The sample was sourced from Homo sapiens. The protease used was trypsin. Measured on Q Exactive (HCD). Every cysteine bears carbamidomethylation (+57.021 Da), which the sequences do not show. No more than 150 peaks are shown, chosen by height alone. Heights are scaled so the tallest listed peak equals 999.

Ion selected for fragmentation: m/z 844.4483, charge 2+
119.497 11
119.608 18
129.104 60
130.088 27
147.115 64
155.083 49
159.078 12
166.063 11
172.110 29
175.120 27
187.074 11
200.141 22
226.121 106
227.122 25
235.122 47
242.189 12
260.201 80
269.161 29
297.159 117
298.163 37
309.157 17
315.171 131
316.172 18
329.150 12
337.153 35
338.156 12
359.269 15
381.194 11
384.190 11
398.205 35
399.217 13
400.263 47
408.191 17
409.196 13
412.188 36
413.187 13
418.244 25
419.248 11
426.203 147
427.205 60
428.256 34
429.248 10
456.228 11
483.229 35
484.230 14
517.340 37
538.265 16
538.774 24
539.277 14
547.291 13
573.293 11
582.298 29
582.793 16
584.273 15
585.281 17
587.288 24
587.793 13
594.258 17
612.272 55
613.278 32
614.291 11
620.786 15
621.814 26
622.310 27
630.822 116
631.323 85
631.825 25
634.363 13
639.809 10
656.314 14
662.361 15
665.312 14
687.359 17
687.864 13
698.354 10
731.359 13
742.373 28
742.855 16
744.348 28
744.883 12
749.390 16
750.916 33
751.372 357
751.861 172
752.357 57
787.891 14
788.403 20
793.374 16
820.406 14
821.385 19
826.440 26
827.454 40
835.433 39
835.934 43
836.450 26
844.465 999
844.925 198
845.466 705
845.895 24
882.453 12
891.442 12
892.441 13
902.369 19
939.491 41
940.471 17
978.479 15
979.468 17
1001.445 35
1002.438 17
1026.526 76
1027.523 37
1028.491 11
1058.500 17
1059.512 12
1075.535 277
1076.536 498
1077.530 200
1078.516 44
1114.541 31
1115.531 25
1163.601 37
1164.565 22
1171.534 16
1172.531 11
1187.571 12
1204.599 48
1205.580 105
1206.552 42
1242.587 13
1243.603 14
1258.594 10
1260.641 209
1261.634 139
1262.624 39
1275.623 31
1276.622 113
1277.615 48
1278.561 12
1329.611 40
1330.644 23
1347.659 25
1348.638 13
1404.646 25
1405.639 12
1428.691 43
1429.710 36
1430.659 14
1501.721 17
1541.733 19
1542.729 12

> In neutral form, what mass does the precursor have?
1686.882 Da, where the mass equals 2 times (m/z − 1.00728).

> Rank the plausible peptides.
LSNLPHSGYSDSAVLK
Probability: 0.99

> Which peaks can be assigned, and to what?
[(147.12, "y1"), (260.20, "y2"), (359.27, "y3"), (517.34, "y5"), (882.45, "y8"), (939.49, "y9"), (1026.53, "y10"), (1163.60, "y11"), (582.30, "y11^2"), (1260.64, "y12"), (630.82, "y12^2"), (687.36, "y13^2"), (787.89, "y15^2"), (315.17, "b3"), (428.26, "b4"), (662.36, "b6"), (749.39, "b7"), (1171.53, "b11"), (1258.59, "b12"), (1329.61, "b13"), (665.31, "b13^2"), (1428.69, "b14"), (129.10, "y1-H2O"), (130.09, "y1-NH3"), (242.19, "y2-H2O"), (573.29, "y11-H2O^2"), (1243.60, "y12-NH3"), (621.81, "y12-H2O^2"), (622.31, "y12-NH3^2"), (297.16, "b3-H2O"), (788.40, "b8-H2O"), (620.79, "b12-H2O^2"), (656.31, "b13-H2O^2"), (400.26, "a4"), (835.43, "p-H2O^2"), (298.16, "b3-H2O isotope"), (316.17, "b3 isotope"), (631.32, "y12^2 isotope"), (631.83, "y12^2 2nd isotope"), (687.86, "y13^2 isotope"), (835.93, "p-H2O^2 isotope"), (1027.52, "y10 isotope"), (1172.53, "b11 isotope"), (1261.63, "y12 isotope")]

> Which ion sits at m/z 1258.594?
The ion b12 gives the peak at m/z 1258.594; it corresponds to the first 12 residues (LSNLPHSGYSDS), charge 1+.

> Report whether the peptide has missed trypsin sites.
No missed sites.